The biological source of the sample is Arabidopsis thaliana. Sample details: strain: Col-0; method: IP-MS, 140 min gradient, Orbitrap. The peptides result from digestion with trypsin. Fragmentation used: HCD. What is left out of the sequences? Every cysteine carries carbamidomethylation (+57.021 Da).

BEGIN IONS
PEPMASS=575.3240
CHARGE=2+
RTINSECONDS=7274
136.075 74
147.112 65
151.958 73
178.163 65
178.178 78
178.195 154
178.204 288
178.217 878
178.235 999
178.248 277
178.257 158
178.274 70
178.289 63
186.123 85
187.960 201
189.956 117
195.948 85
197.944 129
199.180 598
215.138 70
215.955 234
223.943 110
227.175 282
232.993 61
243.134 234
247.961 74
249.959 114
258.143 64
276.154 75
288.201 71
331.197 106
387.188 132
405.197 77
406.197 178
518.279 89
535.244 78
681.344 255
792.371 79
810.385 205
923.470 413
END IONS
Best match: LLLEYLEEK (99%)
Modified residues: none; Molecular formula: C54H88N10O17; Monoisotopic mass: 1148.6329 Da; Error: +0.5 ppm; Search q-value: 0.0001; Precursor neutral mass: 1148.633 Da; Residues the ladder does not order: none
Matched peaks: 147.112 (y1); 276.154 (y2); 405.197 (y3); 518.279 (y4); 681.344 (y5); 810.385 (y6); 923.470 (y7); 227.175 (b2); 258.143 (y2-H2O); 387.188 (y3-H2O); 792.371 (y6-H2O); 199.180 (a2); 406.197 (int LEY); 136.075 (Imm-Y)